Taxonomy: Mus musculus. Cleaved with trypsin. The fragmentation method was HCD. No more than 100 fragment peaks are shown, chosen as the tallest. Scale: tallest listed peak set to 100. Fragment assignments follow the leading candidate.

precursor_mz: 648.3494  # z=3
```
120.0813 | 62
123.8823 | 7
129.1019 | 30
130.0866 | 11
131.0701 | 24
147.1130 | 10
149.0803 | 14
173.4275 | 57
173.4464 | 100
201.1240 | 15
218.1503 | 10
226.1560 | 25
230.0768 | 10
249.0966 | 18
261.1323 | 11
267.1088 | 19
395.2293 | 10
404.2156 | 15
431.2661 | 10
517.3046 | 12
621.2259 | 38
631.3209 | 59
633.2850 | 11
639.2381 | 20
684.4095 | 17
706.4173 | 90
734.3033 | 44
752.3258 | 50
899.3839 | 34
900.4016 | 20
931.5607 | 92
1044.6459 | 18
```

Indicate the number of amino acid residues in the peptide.
Number of residues: 16.

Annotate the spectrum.
* 147.1130 = y1
* 395.2293 = y3
* 706.4173 = y6
* 931.5607 = y8
* 1044.6459 = y9
* 267.1088 = b2
* 639.2381 = b5
* 752.3258 = b6
* 899.3839 = b7
* 129.1019 = y1-H2O
* 130.0866 = y1-NH3
* 249.0966 = b2-H2O
* 621.2259 = b5-H2O
* 226.1560 = int. PK
* 684.4095 = int. PKPTLF
* 120.0813 = imm(F)

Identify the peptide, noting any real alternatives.
  EHEENIFIPKPTLFTK - 0.99

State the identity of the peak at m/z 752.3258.
The ion observed at m/z 752.3258 is b6. It represents the first 6 residues (EHEENI), charge 1+.